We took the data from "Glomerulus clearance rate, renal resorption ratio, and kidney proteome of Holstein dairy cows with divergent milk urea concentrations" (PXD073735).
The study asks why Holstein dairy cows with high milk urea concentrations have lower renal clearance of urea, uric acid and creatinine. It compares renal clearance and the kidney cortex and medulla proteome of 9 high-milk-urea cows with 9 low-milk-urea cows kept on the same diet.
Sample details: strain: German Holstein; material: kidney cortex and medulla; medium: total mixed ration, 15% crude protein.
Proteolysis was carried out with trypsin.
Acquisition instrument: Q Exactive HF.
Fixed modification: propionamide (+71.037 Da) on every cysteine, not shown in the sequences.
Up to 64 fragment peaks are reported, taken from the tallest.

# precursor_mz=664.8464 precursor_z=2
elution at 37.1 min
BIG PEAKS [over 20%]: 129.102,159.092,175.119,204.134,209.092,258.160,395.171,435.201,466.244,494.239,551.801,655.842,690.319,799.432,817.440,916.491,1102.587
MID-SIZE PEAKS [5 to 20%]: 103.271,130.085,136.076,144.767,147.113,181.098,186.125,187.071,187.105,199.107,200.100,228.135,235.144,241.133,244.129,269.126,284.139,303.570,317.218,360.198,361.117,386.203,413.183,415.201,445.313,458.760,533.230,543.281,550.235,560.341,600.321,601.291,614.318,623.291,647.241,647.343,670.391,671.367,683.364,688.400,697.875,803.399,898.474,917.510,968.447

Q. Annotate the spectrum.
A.
* 129.10 = y1-H2O
* 130.09 = y1-NH3
* 147.11 = y1
* 159.09 = Imm-W
* 186.13 = y2-H2O
* 187.11 = y2-NH3
* 199.11 = a2
* 204.13 = y2
* 209.09 = b2-H2O
* 244.13 = int. DK
* 284.14 = int. PW
* 317.22 = y3
* 395.17 = b3-H2O
* 413.18 = b3
* 415.20 = int. WVE
* 445.31 = y4
* 458.76 = y8++
* 494.24 = b4-H2O
* 543.28 = y9-NH3++
* 551.80 = y9++
* 560.34 = y5
* 600.32 = y10++
* 655.84 = precursor-H2O++
* 670.39 = y6-H2O
* 671.37 = y6-NH3
* 688.40 = y6
* 799.43 = y7-H2O
* 817.44 = y7
* 1102.59 = y9

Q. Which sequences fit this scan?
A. EPWVEQDKLGK [very strong, 99%]

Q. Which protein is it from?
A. 4-hydroxyphenylpyruvate dioxygenase (HPD, Q5EA20), residues 120 to 130.

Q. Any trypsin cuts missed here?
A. After K8; 1 in total.

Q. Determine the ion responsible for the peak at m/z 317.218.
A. The ion at m/z 317.218 is y3, corresponding to the last 3 residues (LGK), charge 1+.